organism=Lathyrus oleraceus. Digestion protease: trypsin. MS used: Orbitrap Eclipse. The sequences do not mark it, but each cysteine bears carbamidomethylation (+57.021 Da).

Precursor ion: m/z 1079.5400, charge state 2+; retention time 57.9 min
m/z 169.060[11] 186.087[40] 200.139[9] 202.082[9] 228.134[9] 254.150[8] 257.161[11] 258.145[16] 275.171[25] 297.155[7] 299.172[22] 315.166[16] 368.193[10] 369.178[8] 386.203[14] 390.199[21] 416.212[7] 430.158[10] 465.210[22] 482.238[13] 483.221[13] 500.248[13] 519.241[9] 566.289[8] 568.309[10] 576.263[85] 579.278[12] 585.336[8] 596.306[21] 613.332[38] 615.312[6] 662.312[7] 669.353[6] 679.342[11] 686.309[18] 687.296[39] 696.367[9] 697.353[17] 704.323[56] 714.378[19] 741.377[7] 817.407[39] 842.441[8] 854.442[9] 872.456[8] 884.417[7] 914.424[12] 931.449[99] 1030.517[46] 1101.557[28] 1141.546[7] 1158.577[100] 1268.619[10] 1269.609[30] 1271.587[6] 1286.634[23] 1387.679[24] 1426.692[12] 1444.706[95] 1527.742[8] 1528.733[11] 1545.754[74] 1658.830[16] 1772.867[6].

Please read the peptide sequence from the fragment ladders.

The precursor appears at m/z 1079.5400 with charge 2+; its neutral mass is 2157.065 Da.

We read the y series from the C-terminus, starting from water plus a proton (19.018):
y2 275.171: +256.153 = a gap (could be K + Q, in either order)
y3 390.199: +115.028 = D
y4 519.241: +129.042 = E
y5 576.263: +57.022 = G
y6 704.323: +128.060 = Q
y7 817.407: +113.084 = L/I
y8 931.449: +114.042 = N
y9 1030.517: +99.068 = V
y10 1101.557: +71.040 = A
y11 1158.577: +57.020 = G
y12 1286.634: +128.057 = Q
y13 1387.679: +101.045 = T
y14 1444.706: +57.027 = G
y15 1545.754: +101.048 = T
y16 1658.830: +113.076 = L/I
y17 1772.867: +114.037 = N
The gap from the last y ion to the whole peptide (MH+) is 385.21, which corresponds to a gap (residues unknown)

b ladder, starting at 1.007 for a proton, read from the N-terminus:
b2 186.087: +185.080 = a gap (could be A + N, or G + Q, in either order)
b3 299.172: +113.085 = L/I
b4 386.203: +87.031 = S
b5 500.248: +114.045 = N
b6 613.332: +113.084 = L/I
b7 714.378: +101.046 = T
b9 872.456: +158.078 = a gap (could be A + S, or G + T, in either order)

What the steps support is <gap 185.080>LSNLTGTQGAVNLQGED<gap 256.153>; they leave the rest open. L stands for leucine or isoleucine, which have the same mass.

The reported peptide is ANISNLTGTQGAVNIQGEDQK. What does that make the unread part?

185.080: AN, 185.080 by calculation
256.153: QK, 256.154 by calculation
Peptide mass: 2157.066 Da (calculated).

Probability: 0.99
Ions assigned:
  1158.577 y11
  931.449 y8
  1444.706 y14
  576.263 y5
  1545.754 y15
  704.323 y6
  1030.517 y9
  186.087 b2
  817.407 y7
  687.296 y6-NH3
  613.332 b6
  1269.609 y12-NH3
  1101.557 y10
  275.171 y2
  1387.679 y13
  1286.634 y12
  299.172 b3
  390.199 y3
  596.306 b6-NH3
  714.378 b7
  686.309 y6-H2O
  697.353 b7-NH3
  315.166 NIS internal
  258.145 y2-NH3
  1658.830 y16
  386.203 b4
  482.238 b5-H2O
  483.221 b5-NH3
  500.248 b5
  914.424 y8-NH3
  1426.692 y14-H2O
  169.060 b2-NH3
  257.161 y2-H2O
  1528.733 y15-NH3
  368.193 b4-H2O
  1268.619 y12-H2O
  430.158 QGED internal
  228.134 NI internal
  200.139 NI-CO internal
  854.442 b9-H2O
  519.241 y4
  696.367 b7-H2O
  202.082 SN internal
  1527.742 y15-H2O
  872.456 b9
  369.178 b4-NH3
  585.336 a6
  297.155 NIS-H2O internal
  416.212 SNLT internal
  1141.546 y11-NH3
  1772.867 y17